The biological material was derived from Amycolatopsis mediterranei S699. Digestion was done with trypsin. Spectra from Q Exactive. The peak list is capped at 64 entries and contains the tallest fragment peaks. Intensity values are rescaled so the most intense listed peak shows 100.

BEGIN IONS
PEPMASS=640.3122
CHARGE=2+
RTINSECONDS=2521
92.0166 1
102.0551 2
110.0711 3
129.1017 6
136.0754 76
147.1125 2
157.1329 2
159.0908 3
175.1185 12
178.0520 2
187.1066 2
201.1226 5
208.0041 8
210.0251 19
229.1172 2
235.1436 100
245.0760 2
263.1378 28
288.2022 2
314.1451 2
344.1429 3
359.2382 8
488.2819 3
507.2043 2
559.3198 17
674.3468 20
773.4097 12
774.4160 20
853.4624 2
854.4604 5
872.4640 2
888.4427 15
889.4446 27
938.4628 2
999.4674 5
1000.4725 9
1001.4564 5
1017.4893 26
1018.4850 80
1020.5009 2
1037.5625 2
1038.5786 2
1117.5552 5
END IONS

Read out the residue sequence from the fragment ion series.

Since the precursor at m/z 640.3122 has charge 2+, its neutral mass is 1278.610 Da.

y series (read from the C-terminus; start 19.018, water plus a proton):
y1 175.1185: +156.1007 = R
y2 288.2022: +113.0837 = L/I
y3 359.2382: +71.0360 = A
y4 488.2819: +129.0437 = E
y5 559.3198: +71.0379 = A
y6 674.3468: +115.0270 = D
y7 773.4097: +99.0629 = V
y8 888.4427: +115.0330 = D
y9 1017.4893: +129.0466 = E
Subtract the last y ion from the whole peptide (MH+): 262.13 = possibly V + Y (order not shown)

Stepping through the b ions from the N-terminus, beginning from a proton (1.007):
b2 263.1378: +262.1305 = possibly V + Y (order not shown)
b4 507.2043: +244.0665 = possibly D + E (order not shown)

Combined: <gap 262.1305>EDVDAEALR. These steps give only the mass of each gap. Each L may be isoleucine.

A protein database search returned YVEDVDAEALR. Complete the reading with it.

262.1305 Da is YV, whose residues add up to 262.132.
Whole peptide: calculated 1278.609 Da, measured 1278.610.

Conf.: very high
Fragment assignments: 102.0551 = E immonium | 136.0754 = Y immonium | 175.1185 = y1+ | 201.1226 = internal VE-CO | 229.1172 = internal VE | 235.1436 = a2+ | 245.0760 = internal ED | 263.1378 = b2+ | 288.2022 = y2+ | 344.1429 = internal VED | 359.2382 = y3+ | 488.2819 = y4+ | 507.2043 = b4+ | 559.3198 = y5+ | 674.3468 = y6+ | 773.4097 = y7+ | 888.4427 = y8+ | 999.4674 = y9-H2O+ | 1000.4725 = y9-NH3+ | 1017.4893 = y9+